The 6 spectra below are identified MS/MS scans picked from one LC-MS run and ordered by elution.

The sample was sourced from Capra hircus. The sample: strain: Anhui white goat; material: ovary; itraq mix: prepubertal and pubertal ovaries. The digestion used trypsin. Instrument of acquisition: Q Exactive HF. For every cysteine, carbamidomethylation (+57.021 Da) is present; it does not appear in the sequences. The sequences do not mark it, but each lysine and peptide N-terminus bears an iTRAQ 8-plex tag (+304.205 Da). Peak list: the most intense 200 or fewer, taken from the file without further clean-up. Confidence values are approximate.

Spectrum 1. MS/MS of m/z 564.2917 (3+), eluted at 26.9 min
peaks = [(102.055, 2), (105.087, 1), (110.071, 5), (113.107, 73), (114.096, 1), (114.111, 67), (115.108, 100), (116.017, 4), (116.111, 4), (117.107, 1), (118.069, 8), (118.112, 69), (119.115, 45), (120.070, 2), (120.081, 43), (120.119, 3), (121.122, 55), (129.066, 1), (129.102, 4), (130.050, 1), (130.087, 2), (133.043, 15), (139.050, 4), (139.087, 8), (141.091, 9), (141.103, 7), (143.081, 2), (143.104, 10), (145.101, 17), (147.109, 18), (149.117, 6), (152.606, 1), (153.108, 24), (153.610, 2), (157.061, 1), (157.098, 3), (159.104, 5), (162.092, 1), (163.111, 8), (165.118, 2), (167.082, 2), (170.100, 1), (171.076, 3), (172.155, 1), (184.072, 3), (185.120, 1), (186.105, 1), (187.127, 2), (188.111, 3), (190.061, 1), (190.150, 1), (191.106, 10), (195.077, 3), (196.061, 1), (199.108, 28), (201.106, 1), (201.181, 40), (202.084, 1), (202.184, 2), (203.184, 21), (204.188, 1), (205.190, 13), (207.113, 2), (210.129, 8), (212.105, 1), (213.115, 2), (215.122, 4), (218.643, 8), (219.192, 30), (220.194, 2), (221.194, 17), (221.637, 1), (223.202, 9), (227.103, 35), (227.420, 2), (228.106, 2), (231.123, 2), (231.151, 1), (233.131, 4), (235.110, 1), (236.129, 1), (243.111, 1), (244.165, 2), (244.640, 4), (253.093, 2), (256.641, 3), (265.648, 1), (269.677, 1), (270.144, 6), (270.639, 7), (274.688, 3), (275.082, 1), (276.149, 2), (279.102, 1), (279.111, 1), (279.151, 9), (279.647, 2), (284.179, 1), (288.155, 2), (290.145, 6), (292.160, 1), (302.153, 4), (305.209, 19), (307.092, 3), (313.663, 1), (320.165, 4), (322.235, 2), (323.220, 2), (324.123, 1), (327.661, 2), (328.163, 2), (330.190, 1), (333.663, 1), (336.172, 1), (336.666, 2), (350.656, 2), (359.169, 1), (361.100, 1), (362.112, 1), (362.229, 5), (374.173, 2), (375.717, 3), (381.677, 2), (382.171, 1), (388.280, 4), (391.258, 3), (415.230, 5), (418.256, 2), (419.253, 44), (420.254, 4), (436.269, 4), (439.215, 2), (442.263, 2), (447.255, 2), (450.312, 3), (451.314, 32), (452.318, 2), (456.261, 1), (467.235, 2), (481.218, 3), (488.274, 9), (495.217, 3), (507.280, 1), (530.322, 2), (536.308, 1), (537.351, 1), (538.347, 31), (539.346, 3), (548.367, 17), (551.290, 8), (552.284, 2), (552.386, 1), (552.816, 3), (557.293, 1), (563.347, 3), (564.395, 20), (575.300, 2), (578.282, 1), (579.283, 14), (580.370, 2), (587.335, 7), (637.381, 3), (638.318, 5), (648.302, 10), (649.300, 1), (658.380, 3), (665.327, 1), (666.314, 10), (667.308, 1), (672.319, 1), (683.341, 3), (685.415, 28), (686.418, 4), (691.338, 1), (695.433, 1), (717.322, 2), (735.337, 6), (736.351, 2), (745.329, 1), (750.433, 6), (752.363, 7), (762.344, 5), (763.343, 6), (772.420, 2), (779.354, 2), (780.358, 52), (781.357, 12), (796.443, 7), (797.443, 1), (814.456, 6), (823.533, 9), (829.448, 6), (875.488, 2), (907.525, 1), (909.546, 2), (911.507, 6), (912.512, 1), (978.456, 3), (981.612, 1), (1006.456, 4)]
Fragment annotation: 102.055 imm. E, 113.107 reporter ion, 114.111 reporter ion, 115.108 reporter ion, 116.111 reporter ion, 117.107 reporter ion, 118.112 reporter ion, 119.115 reporter ion, 120.119 reporter ion, 121.122 reporter ion, 133.043 imm. C(cam), 269.677 y2^2, 305.209 tag ion, 362.112 internal-CSN, 391.258 a1, 419.253 b1, 420.254 b1 iso1, 447.255 y5-H2O^2, 451.314 y1, 452.318 y1 iso1, 456.261 y5^2, 538.347 y2, 539.346 y2 iso1, 551.290 a2, 579.283 b2, 638.318 a3, 648.302 b3-H2O, 649.300 b3-H2O iso1, 666.314 b3, 685.415 y3, 686.418 y3 iso1, 752.363 a4, 762.344 b4-H2O, 780.358 b4, 781.357 b4 iso1, 796.443 y4-H2O, 797.443 y4-H2O iso1, 814.456 y4, 911.507 y5, 912.512 y5 iso1, 978.456 a6, 1006.456 b6
Candidate: NCSNPEFSK, 99%
Modified residues: only the fixed ones
Bond coverage: 8 of 8

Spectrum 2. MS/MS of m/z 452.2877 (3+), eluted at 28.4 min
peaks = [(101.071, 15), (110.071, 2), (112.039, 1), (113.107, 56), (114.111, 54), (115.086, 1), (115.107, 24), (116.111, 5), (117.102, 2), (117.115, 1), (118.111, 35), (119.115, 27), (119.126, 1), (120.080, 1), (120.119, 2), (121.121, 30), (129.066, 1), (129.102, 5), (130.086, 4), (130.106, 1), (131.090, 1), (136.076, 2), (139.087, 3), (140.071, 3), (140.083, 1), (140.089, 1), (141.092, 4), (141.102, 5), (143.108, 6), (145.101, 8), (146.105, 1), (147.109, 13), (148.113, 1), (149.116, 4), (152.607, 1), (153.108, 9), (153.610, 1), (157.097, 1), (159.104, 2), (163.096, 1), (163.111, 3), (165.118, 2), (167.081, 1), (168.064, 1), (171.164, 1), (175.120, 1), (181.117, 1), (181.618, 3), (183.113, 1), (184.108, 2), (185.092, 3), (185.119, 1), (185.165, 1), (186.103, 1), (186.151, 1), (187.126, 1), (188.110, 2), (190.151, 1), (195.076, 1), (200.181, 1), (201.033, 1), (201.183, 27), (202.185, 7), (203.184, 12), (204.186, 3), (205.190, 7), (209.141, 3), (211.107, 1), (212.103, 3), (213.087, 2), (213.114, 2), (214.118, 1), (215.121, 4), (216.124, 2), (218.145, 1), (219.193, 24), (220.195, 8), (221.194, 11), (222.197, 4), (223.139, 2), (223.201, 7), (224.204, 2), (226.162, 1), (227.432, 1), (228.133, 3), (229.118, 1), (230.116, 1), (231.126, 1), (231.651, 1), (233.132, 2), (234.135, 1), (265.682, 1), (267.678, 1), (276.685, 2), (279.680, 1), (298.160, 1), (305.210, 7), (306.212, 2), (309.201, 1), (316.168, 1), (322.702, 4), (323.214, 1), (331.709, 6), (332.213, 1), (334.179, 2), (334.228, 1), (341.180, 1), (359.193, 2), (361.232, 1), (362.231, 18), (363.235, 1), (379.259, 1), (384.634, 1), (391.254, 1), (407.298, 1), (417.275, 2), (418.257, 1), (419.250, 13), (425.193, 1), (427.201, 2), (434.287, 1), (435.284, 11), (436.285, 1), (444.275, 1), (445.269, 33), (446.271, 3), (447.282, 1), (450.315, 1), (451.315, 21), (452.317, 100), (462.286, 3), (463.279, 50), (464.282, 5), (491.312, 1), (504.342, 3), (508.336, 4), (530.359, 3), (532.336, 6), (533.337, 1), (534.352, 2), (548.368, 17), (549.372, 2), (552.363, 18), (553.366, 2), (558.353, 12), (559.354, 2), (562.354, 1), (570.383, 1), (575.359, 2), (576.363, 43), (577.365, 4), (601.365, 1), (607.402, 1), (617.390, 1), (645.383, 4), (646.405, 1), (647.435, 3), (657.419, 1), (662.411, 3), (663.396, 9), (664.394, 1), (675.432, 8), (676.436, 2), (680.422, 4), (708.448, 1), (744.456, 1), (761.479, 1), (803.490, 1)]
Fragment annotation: 101.071 imm. Q, 113.107 reporter ion, 114.111 reporter ion, 115.107 reporter ion, 116.111 reporter ion, 117.102 reporter ion, 117.115 reporter ion, 118.111 reporter ion, 119.115 reporter ion, 120.119 reporter ion, 121.121 reporter ion, 226.162 y1^2, 228.133 internal-VQ, 267.678 y2-H2O^2, 276.685 y2^2, 305.210 tag ion, 306.212 tag ion iso1, 331.709 y3-H2O^2, 332.213 y3-H2O^2 iso1, 362.231 b1, 363.235 b1 iso1, 434.287 y1-NH3, 435.284 a2, 436.285 a2 iso1, 445.269 b2-H2O, 446.271 b2-H2O iso1, 463.279 b2, 464.282 b2 iso1, 534.352 y2-H2O, 548.368 a3, 549.372 a3 iso1, 552.363 y2, 553.366 y2 iso1, 558.353 b3-H2O, 559.354 b3-H2O iso1, 576.363 b3, 577.365 b3 iso1, 647.435 a4, 657.419 b4-H2O, 662.411 y3-H2O, 663.396 y3-NH3, 664.394 y3-NH3 iso1, 675.432 b4, 676.436 b4 iso1, 680.422 y3, 761.479 y4-H2O, 803.490 b5
Candidate: GTLVQTK, 99%
Modified residues: only the fixed ones
Bond coverage: 6 of 6

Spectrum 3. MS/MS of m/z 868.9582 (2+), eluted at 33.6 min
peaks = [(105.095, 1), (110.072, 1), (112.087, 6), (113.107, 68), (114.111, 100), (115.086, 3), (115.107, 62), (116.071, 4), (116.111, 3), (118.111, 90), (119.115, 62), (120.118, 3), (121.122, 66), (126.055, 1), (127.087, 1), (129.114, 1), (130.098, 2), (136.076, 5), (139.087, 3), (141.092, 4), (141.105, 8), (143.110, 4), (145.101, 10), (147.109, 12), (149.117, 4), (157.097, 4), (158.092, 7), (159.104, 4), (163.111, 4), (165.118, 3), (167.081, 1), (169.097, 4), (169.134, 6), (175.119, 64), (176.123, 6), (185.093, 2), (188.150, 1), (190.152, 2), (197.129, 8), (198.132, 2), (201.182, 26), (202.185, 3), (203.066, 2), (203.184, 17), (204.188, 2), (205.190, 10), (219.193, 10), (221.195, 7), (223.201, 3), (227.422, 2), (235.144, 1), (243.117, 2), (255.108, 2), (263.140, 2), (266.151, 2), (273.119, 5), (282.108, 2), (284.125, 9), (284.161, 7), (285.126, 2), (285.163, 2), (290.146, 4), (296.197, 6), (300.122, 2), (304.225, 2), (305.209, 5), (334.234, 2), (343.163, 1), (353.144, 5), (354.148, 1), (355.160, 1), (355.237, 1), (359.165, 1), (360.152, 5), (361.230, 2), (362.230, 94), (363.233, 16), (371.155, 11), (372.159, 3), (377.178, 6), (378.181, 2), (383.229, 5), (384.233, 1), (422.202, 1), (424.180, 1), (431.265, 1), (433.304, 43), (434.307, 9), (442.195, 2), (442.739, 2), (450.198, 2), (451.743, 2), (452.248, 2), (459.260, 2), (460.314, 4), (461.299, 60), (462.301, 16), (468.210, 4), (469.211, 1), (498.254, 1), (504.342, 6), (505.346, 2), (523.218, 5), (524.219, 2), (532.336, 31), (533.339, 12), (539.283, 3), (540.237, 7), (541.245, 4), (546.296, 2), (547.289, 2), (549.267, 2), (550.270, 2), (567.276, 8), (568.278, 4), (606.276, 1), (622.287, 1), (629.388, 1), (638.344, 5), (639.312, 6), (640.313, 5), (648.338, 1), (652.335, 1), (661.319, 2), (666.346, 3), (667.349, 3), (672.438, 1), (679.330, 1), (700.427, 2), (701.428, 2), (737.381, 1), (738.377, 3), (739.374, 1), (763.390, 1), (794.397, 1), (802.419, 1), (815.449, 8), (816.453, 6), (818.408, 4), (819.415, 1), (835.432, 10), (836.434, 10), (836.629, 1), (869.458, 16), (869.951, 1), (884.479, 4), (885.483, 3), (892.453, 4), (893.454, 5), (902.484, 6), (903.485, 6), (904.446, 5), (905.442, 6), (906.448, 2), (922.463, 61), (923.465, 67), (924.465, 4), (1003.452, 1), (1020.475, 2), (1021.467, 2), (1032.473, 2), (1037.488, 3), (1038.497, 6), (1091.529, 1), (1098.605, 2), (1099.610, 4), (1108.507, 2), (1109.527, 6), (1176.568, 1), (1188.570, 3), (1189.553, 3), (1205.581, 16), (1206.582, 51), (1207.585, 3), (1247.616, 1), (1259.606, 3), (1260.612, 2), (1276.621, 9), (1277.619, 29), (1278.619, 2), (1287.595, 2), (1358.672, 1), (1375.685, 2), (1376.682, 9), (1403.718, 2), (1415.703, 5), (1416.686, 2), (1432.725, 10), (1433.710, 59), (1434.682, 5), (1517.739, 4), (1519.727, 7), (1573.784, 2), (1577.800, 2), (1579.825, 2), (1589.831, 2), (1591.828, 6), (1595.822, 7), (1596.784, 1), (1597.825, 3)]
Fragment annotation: 112.087 imm. R-NH3, 113.107 reporter ion, 114.111 reporter ion, 115.107 reporter ion, 116.111 reporter ion, 118.111 reporter ion, 119.115 reporter ion, 120.118 reporter ion, 121.122 reporter ion, 129.114 imm. R, 136.076 imm. Y, 157.097 internal-SP-CO, 158.092 y1-NH3, 167.081 internal-SP-H2O, 169.097 internal-AP, 169.134 internal-PV-CO, 175.119 y1, 176.123 y1 iso1, 185.093 internal-SP, 197.129 internal-PV, 198.132 internal-PV iso1, 203.066 internal-DS, 235.144 internal-VY-CO, 263.140 internal-VY, 266.151 internal-SPV-H2O, 273.119 y2-NH3, 284.125 internal-PAD, 284.161 internal-SPV, 285.126 internal-PAD iso1, 285.163 internal-SPV iso1, 290.146 y2, 296.197 internal-PVV, 334.234 a1, 355.160 internal-APAD, 359.165 y3-H2O, 360.152 y3-NH3, 362.230 b1, 363.233 b1 iso1, 371.155 internal-PADS, 372.159 internal-PADS iso1, 377.178 y3, 378.181 y3 iso1, 383.229 internal-SPVV, 384.233 internal-SPVV iso1, 433.304 a2, 434.307 a2 iso1, 459.260 internal-PVVY, 461.299 b2, 462.301 b2 iso1, 468.210 internal-PADSP, 469.211 internal-PADSP iso1, 504.342 a3, 505.346 a3 iso1, 523.218 y4-NH3, 524.219 y4-NH3 iso1, 532.336 b3, 533.339 b3 iso1, 540.237 y4, 541.245 y4 iso1, 567.276 internal-PADSPV, 568.278 internal-PADSPV iso1, 622.287 y5-NH3, 629.388 b4, 639.312 y5, 640.313 y5 iso1, 661.319 internal-PVVYSD, 672.438 a5, 679.330 y13-H2O^2, 700.427 b5, 738.377 y6, 739.374 y6 iso1, 815.449 b6, 816.453 b6 iso1, 818.408 y7-NH3, 819.415 y7-NH3 iso1, 835.432 y7, 836.434 y7 iso1, 884.479 b7-H2O, 885.483 b7-H2O iso1, 902.484 b7, 903.485 b7 iso1, 904.446 y8-H2O, 905.442 y8-NH3, 906.448 y8-NH3 iso1, 922.463 y8, 923.465 y8 iso1, 924.465 y8 iso2, 1020.475 y9-NH3, 1037.488 y9, 1098.605 b9, 1108.507 y10, 1188.570 y11-NH3, 1205.581 y11, 1259.606 y12-NH3, 1260.612 y12-NH3 iso1, 1276.621 y12, 1358.672 y13-NH3, 1375.685 y13
Candidate: GVAPADSPVVYSDR, 99%
Modified residues: only the fixed ones
Bond coverage: 13 of 13

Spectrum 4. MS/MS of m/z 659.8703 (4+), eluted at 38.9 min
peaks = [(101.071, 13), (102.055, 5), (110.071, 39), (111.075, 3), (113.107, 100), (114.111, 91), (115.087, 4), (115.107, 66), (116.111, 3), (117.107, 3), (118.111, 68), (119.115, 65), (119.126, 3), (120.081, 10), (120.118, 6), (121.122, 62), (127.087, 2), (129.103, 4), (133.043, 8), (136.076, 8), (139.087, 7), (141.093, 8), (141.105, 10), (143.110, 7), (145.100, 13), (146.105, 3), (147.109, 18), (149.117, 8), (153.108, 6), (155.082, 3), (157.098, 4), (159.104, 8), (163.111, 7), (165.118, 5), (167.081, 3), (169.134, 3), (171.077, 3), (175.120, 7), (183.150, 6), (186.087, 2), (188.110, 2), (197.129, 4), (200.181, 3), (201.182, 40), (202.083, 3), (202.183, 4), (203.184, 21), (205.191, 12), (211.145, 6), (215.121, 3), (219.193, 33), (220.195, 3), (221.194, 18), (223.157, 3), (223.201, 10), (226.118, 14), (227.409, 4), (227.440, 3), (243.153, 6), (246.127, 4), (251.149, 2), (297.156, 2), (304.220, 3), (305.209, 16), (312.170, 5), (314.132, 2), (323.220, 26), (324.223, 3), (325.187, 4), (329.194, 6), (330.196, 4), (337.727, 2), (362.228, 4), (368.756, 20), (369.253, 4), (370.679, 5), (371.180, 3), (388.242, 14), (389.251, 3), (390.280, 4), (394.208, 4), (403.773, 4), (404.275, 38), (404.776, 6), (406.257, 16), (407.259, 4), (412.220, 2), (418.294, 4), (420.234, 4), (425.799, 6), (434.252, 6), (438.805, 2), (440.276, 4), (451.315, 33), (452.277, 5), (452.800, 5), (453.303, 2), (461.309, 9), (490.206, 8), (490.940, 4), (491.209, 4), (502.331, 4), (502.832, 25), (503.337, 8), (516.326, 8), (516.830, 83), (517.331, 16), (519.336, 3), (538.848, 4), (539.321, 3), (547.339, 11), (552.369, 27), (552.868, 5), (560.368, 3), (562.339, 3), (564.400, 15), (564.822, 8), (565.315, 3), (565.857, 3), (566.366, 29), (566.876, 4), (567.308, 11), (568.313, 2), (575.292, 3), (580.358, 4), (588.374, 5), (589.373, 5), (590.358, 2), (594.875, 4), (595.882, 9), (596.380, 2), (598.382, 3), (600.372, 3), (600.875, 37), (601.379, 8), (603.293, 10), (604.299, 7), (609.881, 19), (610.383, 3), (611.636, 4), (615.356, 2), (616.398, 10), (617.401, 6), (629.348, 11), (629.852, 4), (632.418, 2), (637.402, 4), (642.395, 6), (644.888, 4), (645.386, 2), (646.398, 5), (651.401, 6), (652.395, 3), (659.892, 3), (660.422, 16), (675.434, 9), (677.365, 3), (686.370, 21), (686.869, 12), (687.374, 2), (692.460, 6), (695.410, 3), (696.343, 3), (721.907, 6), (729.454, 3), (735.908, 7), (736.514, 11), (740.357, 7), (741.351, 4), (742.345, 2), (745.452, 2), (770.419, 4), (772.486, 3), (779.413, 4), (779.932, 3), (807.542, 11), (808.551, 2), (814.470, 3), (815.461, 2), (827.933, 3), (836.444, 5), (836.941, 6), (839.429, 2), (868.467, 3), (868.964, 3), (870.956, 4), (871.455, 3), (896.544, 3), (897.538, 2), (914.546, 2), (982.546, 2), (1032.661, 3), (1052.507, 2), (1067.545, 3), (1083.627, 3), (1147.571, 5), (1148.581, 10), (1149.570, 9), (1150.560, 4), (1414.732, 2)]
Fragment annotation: 101.071 imm. Q, 102.055 imm. E, 113.107 reporter ion, 114.111 reporter ion, 115.107 reporter ion, 116.111 reporter ion, 117.107 reporter ion, 118.111 reporter ion, 119.115 reporter ion, 120.118 reporter ion, 121.122 reporter ion, 133.043 imm. C(cam), 305.209 tag ion, 451.315 y1, 452.277 b1, 539.321 a2, 564.400 y2, 564.822 b4^2, 567.308 b2, 568.313 b2 iso1, 629.348 b5^2, 629.852 b5^2 iso1, 675.434 y3-NH3, 677.365 b6-H2O^2, 686.370 b6^2, 686.869 b6^2 iso1, 687.374 b6^2 iso2, 692.460 y3, 696.343 b3, 735.908 b7^2, 770.419 b8-H2O^2, 779.413 b8^2, 827.933 b9-NH3^2, 836.444 b9^2, 836.941 b9^2 iso1
Candidate: FDEKENVSNCIQLK, 90%
Modified residues: only the fixed ones
Bond coverage: 12 of 13

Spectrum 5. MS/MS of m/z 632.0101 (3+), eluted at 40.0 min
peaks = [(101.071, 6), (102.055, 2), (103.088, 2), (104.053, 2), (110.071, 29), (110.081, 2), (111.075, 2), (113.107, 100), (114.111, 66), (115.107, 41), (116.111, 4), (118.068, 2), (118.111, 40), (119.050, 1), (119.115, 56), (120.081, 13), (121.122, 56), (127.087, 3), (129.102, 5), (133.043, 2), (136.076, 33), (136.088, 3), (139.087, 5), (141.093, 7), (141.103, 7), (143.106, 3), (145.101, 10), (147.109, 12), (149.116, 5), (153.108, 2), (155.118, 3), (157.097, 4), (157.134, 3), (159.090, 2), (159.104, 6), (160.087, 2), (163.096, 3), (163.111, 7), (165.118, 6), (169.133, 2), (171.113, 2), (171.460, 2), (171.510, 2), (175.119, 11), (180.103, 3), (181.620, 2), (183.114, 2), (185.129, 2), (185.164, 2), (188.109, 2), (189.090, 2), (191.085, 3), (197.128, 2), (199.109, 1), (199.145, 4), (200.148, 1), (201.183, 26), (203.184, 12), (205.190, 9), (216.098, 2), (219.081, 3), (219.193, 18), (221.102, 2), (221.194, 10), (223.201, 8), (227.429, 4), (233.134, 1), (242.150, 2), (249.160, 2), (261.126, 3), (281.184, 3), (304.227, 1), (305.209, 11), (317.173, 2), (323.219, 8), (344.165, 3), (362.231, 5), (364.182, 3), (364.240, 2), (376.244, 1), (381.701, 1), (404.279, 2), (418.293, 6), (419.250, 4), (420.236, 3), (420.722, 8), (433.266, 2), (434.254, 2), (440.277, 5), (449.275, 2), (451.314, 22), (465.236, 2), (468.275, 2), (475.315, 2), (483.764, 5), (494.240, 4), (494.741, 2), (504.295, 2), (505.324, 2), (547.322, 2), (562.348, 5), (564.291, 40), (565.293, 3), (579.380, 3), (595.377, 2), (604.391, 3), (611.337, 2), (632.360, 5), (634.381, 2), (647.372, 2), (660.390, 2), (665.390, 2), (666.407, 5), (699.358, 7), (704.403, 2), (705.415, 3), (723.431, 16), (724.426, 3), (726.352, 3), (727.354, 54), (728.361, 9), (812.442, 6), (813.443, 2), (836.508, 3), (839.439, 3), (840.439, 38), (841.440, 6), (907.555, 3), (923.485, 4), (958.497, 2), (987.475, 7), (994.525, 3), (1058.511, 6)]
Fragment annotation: 101.071 imm. Q, 104.053 imm. M, 113.107 reporter ion, 114.111 reporter ion, 115.107 reporter ion, 116.111 reporter ion, 118.111 reporter ion, 119.115 reporter ion, 121.122 reporter ion, 136.076 imm. Y, 242.150 internal-ALG, 305.209 tag ion, 362.231 b1, 451.314 y1, 562.348 y2-NH3, 564.291 b3, 565.293 b3 iso1, 579.380 y2, 666.407 y3, 699.358 a4, 705.415 y4-H2O, 723.431 y4, 727.354 b4, 728.361 b4 iso1, 812.442 a5, 813.443 a5 iso1, 836.508 y5, 840.439 b5, 841.440 b5 iso1, 907.555 y6, 987.475 b6, 1058.511 b7
Candidate: GSDYLM[+15.9949]ALGSQK, 99%
Modified residues: oxidation on M6
Bond coverage: 10 of 11

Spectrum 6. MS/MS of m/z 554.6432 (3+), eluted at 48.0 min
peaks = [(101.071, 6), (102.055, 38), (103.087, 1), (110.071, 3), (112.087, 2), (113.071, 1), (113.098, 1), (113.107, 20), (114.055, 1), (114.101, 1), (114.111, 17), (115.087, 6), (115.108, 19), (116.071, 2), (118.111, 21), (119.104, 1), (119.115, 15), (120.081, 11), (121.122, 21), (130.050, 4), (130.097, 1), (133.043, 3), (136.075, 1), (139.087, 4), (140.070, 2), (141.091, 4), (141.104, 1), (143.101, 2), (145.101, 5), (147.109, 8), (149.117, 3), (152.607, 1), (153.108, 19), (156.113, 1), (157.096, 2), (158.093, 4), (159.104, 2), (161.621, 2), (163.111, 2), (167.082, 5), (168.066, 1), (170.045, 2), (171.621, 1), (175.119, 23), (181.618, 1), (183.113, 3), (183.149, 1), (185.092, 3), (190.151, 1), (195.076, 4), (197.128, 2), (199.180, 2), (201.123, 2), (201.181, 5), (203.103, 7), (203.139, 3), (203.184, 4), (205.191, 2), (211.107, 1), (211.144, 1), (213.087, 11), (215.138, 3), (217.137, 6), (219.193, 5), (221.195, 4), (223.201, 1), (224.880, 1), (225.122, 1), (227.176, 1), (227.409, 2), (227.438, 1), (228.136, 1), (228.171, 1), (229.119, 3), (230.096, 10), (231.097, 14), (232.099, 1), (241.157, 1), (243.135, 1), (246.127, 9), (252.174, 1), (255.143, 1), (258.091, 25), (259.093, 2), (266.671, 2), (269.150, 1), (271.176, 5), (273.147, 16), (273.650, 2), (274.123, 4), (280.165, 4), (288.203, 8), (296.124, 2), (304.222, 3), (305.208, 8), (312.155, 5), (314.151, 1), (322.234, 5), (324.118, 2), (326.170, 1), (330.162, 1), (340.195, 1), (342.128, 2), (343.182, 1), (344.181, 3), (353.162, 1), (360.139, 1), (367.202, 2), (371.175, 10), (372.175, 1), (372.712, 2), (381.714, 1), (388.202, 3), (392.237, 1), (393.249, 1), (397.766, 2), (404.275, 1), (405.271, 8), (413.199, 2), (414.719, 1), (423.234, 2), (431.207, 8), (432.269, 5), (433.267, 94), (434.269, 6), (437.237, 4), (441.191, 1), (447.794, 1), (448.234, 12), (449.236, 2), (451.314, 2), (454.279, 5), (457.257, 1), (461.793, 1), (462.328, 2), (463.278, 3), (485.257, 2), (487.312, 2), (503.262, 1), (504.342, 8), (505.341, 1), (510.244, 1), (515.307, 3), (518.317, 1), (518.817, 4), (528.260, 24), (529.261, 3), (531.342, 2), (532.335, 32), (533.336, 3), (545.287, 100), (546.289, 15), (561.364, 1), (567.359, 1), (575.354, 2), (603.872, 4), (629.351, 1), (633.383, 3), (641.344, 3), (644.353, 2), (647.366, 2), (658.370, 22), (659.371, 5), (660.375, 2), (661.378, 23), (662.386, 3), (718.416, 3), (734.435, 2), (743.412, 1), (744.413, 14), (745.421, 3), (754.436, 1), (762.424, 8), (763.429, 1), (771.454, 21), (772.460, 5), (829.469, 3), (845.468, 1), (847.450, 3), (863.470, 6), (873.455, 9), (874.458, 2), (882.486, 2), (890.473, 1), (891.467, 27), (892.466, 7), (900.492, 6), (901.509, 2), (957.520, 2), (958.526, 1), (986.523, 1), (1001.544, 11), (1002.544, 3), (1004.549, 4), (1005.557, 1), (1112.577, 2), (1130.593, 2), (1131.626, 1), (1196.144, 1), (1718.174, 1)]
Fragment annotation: 101.071 imm. Q, 102.055 imm. E, 112.087 imm. R-NH3, 113.107 reporter ion, 114.101 reporter ion, 114.111 reporter ion, 115.108 reporter ion, 118.111 reporter ion, 119.104 reporter ion, 119.115 reporter ion, 121.122 reporter ion, 133.043 imm. C(cam), 158.093 y1-NH3, 175.119 y1, 183.149 internal-LP-CO, 199.180 internal-LL-CO, 201.123 internal-VE-CO, 203.103 internal-ET-CO, 211.107 internal-VE-H2O, 211.144 internal-LP, 213.087 internal-ET-H2O, 215.138 internal-EL-CO, 225.122 internal-EL-H2O, 227.176 internal-LL, 229.119 internal-VE, 230.096 internal-PC-CO, 231.097 internal-ET, 232.099 internal-ET iso1, 243.135 internal-EL, 246.127 internal-CL-CO, 258.091 internal-PC, 259.093 internal-PC iso1, 271.176 y2-NH3, 273.147 y4^2, 273.650 y4^2 iso1, 274.123 internal-CL, 288.203 y2, 326.170 internal-TEL-H2O, 342.128 internal-ETE-H2O, 344.181 internal-TEL, 360.139 internal-ETE, 371.175 internal-LPC, 372.175 internal-LPC iso1, 405.271 a1, 431.207 y3-NH3, 433.267 b1, 434.269 b1 iso1, 448.234 y3, 449.236 y3 iso1, 504.342 a2, 505.341 a2 iso1, 515.307 b2-NH3, 528.260 y4-NH3, 529.261 y4-NH3 iso1, 532.335 b2, 533.336 b2 iso1, 545.287 y4, 546.289 y4 iso1, 633.383 a3, 641.344 y5-NH3, 644.353 b3-NH3, 658.370 y5, 659.371 y5 iso1, 660.375 y5 iso2, 661.378 b3, 662.386 b3 iso1, 734.435 a4, 744.413 b4-H2O, 745.421 b4-H2O iso1, 754.436 y6-NH3, 762.424 b4, 763.429 b4 iso1, 771.454 y6, 772.460 y6 iso1, 873.455 b5-H2O, 874.458 b5-H2O iso1, 882.486 y7-H2O, 891.467 b5, 892.466 b5 iso1, 900.492 y7, 1001.544 y8, 1002.544 y8 iso1, 1004.549 b6, 1005.557 b6 iso1, 1112.577 y9-H2O, 1130.593 y9
Candidate: QVETELLPCLR, 99%
Modified residues: only the fixed ones
Bond coverage: 10 of 10